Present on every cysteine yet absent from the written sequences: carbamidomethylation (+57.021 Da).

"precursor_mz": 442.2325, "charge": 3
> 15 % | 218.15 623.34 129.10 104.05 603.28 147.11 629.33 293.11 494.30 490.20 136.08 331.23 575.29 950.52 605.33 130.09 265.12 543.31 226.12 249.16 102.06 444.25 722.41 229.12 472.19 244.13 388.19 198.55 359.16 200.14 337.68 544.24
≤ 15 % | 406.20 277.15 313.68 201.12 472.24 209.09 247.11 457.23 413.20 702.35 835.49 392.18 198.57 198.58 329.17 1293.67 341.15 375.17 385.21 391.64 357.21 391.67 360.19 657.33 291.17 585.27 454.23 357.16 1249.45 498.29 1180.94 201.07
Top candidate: MDKDLVEYIAK, probability 0.99
Mods: none
Elemental formula: C59H97N13O19S
Mass error: +0.9 ppm
Intensity explained: 79%
Bond coverage: 8 of 10
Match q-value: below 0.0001
Fragment ions:
imm E	102.06
imm M	104.05
y1-18	129.10
y1-17	130.09
imm Y	136.08
y1	147.11
y2-18	200.14
y2-17	201.12
y2	218.15
int. DL	229.12
int. DK	244.13
int. YI-28	249.16
int. EY-28	265.12
int. YI	277.15
int. EY	293.11
y3	331.23
b3-18	357.16
int. KDL	357.21
int. DKD	359.16
b3	375.17
int. EYI-18	388.19
int. VEY	392.18
int. EYI	406.20
int. DLVE	457.23
b4-18	472.19
int. DKDL	472.24
b4	490.20
y4	494.30
a5	575.29
b5-18	585.27
b5	603.28
y5-18	605.33
y5	623.34
b6	702.35
y6	722.41
y7	835.49
y8	950.52

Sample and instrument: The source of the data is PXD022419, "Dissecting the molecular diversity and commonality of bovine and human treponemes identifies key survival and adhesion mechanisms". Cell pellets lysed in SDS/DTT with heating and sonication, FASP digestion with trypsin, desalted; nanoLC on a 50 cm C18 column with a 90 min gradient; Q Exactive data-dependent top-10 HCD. Sample conditions: organism: Treponema phagedenis; material: cell pellet. Proteolysis: trypsin. These spectra were measured on Q Exactive.